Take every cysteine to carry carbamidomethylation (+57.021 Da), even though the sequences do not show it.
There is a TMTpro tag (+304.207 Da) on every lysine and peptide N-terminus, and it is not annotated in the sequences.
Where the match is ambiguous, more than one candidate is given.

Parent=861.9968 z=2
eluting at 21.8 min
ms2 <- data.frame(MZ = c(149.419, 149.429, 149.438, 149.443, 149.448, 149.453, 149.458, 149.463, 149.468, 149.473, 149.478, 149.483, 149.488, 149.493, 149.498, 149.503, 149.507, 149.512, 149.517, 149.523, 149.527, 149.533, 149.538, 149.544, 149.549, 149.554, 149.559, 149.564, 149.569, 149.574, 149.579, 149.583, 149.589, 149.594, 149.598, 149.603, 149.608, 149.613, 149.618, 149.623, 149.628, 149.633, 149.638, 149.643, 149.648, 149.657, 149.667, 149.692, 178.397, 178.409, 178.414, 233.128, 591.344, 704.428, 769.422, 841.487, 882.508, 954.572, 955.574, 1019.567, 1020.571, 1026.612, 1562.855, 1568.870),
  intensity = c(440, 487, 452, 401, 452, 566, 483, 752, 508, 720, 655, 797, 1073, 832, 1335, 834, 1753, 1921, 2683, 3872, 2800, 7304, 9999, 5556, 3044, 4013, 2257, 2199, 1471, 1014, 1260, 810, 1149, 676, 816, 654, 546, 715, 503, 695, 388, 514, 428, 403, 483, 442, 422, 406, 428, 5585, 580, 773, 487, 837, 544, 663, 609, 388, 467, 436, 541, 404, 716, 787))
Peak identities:
* 591.34 = b3
* 704.43 = b4
* 769.42 = y4
* 841.49 = b5
* 882.51 = y5
* 954.57 = b6
* 955.57 = b6 iso1
* 1019.57 = y6
* 1020.57 = y6 iso1
Best match: NTALHLACSK (fairly high, 90%)
Modifications: only the fixed ones; Chemical formula: C62[13C]14H129N17[15N]4O21S; Calculated monoisotopic mass: 1721.9744 Da; Error: +2.7 ppm; Explained intensity: 6%; Backbone bonds with an ion: 4 of 9; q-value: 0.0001; Observed mass: 1721.979 Da

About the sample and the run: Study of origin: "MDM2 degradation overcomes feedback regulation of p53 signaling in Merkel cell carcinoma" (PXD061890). Sample organism: Homo sapiens. The study tests whether degrading MDM2 (KTX-049, KT-253) activates p53 more potently than inhibiting it (DS-3032) in Merkel cell carcinoma. In this dataset, virus-positive MCC cell lines MKL-1 and WaGa were treated in triplicate with DMSO, KTX-049 or DS-3032 for 1 or 24 h. Their proteomes were profiled by TMT multiplexing, with each run being one fraction of a cell-line plex. Peptides were produced with trypsin as the protease. The measurements used Orbitrap Fusion Lumos as the mass spectrometer and HCD for fragmentation.